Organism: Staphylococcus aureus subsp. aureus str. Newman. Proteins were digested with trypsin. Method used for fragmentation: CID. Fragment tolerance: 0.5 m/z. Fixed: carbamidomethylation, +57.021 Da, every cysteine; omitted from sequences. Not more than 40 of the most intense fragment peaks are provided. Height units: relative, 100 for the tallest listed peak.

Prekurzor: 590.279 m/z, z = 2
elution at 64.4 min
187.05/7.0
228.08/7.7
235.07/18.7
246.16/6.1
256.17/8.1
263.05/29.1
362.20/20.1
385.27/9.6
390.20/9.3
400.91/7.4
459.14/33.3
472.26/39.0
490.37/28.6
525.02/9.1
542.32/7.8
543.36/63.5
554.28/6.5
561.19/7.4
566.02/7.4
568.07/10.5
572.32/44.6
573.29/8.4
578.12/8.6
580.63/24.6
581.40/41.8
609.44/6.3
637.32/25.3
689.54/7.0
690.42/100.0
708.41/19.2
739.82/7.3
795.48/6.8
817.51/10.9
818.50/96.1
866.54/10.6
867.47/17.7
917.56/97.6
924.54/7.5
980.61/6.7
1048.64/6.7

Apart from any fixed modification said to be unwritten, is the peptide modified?
Yes, the following: a heavy SILAC label on R10.

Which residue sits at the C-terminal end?
Arginine (R)

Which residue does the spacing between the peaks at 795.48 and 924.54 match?
Here the gap is 129.06, a match for glutamate (E) with its residue mass of 129.04.

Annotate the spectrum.
y6: 690.42
y8: 917.56
y7: 818.50
y5: 543.36
prec-H2O²⁺: 581.40
y4: 472.26
y8²⁺: 459.14
b2: 263.05
b4: 490.37
b5: 637.32
b3: 362.20
b6: 708.41
a2: 235.07
y3: 385.27
y9²⁺: 525.02
y2: 256.17
b8: 924.54
y7-H2O²⁺: 400.91
b7: 795.48
y9: 1048.64
a5: 609.44
b2-NH3: 246.16

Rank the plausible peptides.
MMVQFASEAR[+10.0083]
Probability: 99%
Not ruled out: n/a

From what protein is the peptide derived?
N5-carboxyaminoimidazole ribonucleotide mutase (purE, A0A0H3K7Y1), residues 43 to 52.